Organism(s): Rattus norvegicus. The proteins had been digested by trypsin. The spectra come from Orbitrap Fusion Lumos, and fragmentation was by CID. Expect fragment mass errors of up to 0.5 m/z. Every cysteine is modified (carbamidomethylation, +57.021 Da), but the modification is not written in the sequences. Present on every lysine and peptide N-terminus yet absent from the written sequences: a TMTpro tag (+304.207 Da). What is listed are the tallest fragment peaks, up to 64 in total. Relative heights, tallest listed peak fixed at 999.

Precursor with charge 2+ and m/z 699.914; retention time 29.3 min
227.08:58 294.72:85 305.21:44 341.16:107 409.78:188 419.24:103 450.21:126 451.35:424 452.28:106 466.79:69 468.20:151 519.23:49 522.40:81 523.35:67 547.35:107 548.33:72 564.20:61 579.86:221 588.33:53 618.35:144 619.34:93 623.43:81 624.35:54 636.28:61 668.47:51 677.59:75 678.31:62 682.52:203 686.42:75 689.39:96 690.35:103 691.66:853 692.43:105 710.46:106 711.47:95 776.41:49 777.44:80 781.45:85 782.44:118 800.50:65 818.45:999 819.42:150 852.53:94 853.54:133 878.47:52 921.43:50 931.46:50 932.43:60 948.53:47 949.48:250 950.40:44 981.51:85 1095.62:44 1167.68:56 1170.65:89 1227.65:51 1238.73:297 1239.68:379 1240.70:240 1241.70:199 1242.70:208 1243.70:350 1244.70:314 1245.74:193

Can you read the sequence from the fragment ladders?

From precursor m/z 699.914 and charge 2+, the neutral mass comes to 1397.813 Da.

Reading from the C-terminal end, the y series starts at water plus a proton (19.018):
y1 451.35: +432.33 = K(+304.21)
y2 522.40: +71.05 = A
y3 623.43: +101.03 = T
y4 710.46: +87.03 = S
y5 781.45: +70.99 = A
y6 852.53: +71.08 = A
Intact peptide (MH+) less the final y ion: 546.29 = a gap (could be E + L/I, or N + Q, after taking off the terminal +304.21, in either order)

b-ion series, N-terminus onward, starting at 1.007 (a proton):
b1 419.24: +418.23 = N with the terminal +304.21
b2 547.35: +128.11 = Q
b3 618.35: +71.00 = A
b4 689.39: +71.04 = A
b5 776.41: +87.02 = S
b7 948.53: +172.12 = a gap (could be A + T, or D + G, in either order)
Last b ion to whole peptide (MH+, less water): 432.28 = K(+304.21)

For the matched peptide, NQAASTAK, the calculated mass is 1397.812 Da.

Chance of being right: 0.99
Ions assigned:
m/z 419.24: b1
m/z 451.35: y1
m/z 452.28: y1 iso1
m/z 519.23: a2
m/z 522.40: y2
m/z 547.35: b2
m/z 618.35: b3
m/z 623.43: y3
m/z 689.39: b4
m/z 710.46: y4
m/z 776.41: b5
m/z 781.45: y5
m/z 852.53: y6
m/z 931.46: b7-NH3
m/z 948.53: b7